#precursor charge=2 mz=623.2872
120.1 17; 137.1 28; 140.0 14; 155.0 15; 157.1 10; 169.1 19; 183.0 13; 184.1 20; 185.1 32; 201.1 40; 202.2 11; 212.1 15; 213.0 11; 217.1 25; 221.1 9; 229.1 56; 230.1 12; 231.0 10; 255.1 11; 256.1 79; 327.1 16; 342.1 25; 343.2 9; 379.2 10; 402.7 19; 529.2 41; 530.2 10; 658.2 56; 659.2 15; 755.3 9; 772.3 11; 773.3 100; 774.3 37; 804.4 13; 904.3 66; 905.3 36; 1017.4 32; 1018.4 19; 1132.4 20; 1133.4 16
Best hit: LDLMDEGTDAR[Label:13C(6)15N(4)]
Est. probability: 99%
Modified residues: a heavy SILAC label on R11; Molecular formula: C43[13C]6H82N10[15N]4O21S; Calculated mass: 1244.5582 Da; Cleavages seen: 8 of 10; Measured neutral mass: 1244.560 Da
Peaks accounted for:
- y1, 185.1
- a2, 201.1
- b2, 229.1
- y2, 256.1
- b3, 342.1
- y5, 529.2
- y5 M+1, 530.2
- y6, 658.2
- y6 M+1, 659.2
- y7-H2O, 755.3
- y7, 773.3
- y8, 904.3
- y8 M+1, 905.3
- y9, 1017.4
- y9 M+1, 1018.4
- y10, 1132.4
- y10 M+1, 1133.4

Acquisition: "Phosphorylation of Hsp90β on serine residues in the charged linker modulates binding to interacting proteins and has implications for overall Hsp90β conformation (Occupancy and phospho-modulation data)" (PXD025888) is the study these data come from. This sample is of Homo sapiens origin. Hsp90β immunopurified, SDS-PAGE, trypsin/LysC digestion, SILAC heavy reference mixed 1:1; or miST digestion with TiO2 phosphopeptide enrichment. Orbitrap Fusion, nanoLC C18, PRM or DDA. The spectra were recorded on Orbitrap Fusion. Fragment tolerance: 0.5 m/z.